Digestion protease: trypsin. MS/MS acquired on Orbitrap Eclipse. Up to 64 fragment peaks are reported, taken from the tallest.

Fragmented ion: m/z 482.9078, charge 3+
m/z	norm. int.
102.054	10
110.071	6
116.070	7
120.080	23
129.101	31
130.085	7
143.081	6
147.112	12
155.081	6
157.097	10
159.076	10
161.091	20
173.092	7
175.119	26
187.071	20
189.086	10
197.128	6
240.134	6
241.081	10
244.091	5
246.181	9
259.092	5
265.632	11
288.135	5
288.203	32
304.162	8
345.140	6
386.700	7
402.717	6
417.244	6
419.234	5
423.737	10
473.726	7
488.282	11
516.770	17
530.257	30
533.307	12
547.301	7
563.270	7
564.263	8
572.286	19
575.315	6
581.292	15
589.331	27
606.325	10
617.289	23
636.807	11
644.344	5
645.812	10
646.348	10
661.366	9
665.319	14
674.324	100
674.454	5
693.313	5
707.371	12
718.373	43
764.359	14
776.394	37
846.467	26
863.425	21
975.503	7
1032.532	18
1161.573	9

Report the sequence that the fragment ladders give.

The precursor's neutral mass is 1445.702 Da, given m/z 482.9078 and charge 3+.

y ions, from the C-terminus, starting at water plus a proton (19.018):
y1 175.119: +156.101 = R
y2 288.203: +113.084 = L/I
y3 417.244: +129.041 = E
y4 488.282: +71.038 = A
y5 589.331: +101.049 = T
y6 718.373: +129.042 = E
y7 846.467: +128.094 = K
y8 975.503: +129.036 = E
y9 1032.532: +57.029 = G
y10 1161.573: +129.041 = E
Step from the final y ion to the whole peptide (MH+): 285.14 = a gap consistent with E + R, or V + W

Sequence with mass gaps: [285.14 Da]EGEKETAELR. Read L as L or I.

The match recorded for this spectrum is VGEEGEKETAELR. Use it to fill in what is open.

VGE accounts for the 285.14 gap (calc. 285.132).
Total: 1445.700 Da calculated, 1445.702 Da from the precursor.

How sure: 0.99
Ions assigned: 674.324 [y12(2+)], 718.373 [y6], 288.203 [y2], 129.101 [a2], 589.331 [y5], 846.467 [y7], 175.119 [y1], 187.071 [internal GE], 572.286 [y10-18(2+)], 1032.532 [y9], 516.770 [y9(2+)], 581.292 [y10(2+)], 665.319 [y12-18(2+)], 636.807 [b12(2+)], 488.282 [y4], 645.812 [y11(2+)], 241.081 [internal EE-18], 102.054 [imm E], 159.076 [internal GE-28], 157.097 [b2], 423.737 [y7(2+)], 1161.573 [y10], 173.092 [internal TA], 975.503 [y8], 155.081 [internal TA-18], 417.244 [y3], 259.092 [internal EE]